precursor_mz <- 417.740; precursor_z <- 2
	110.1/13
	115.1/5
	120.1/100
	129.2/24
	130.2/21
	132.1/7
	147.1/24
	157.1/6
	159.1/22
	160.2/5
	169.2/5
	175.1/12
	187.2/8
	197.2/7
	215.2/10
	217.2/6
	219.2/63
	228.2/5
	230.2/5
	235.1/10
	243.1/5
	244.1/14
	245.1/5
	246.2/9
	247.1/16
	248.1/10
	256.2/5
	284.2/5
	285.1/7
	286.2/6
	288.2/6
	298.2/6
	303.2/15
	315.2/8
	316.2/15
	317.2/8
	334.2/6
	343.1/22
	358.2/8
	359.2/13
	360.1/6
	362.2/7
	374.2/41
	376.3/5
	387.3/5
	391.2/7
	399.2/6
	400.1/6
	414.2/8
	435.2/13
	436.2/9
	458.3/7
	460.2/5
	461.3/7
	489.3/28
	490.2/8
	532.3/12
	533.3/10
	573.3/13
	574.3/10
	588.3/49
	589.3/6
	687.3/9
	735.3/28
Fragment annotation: 147.1 [y1 +K], 246.2 [y2 +V], 303.2 [y3 +G], 374.2 [y4 +A], 489.3 [y5 +D], 588.3 [y6 +V], 735.3 [y7 +F], 247.1 [b2 +VF], 461.3 [b4 +VD], 532.3 [b5 +A], 589.3 [b6 +G], 129.2 [y1-H2O], 228.2 [y2-H2O], 219.2 [a2], 120.1 [imm(F)], 490.2 [y5 13C]
Match: VFVDAGVK
Est. probability: 99%
Modified residues: none
Molecular formula: C39H63N9O11
Cleavages seen: 7 of 7
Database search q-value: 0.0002
Precursor neutral mass: 833.465 Da

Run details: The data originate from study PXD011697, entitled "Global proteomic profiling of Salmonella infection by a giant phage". Species: Salmonella phage SPN3US. Sample conditions: material: cells; medium: M9CA medium with glucose. Protein cleavage by trypsin. Instrument | Orbitrap Fusion Lumos. Fragment m/z values are accurate only to about 0.5.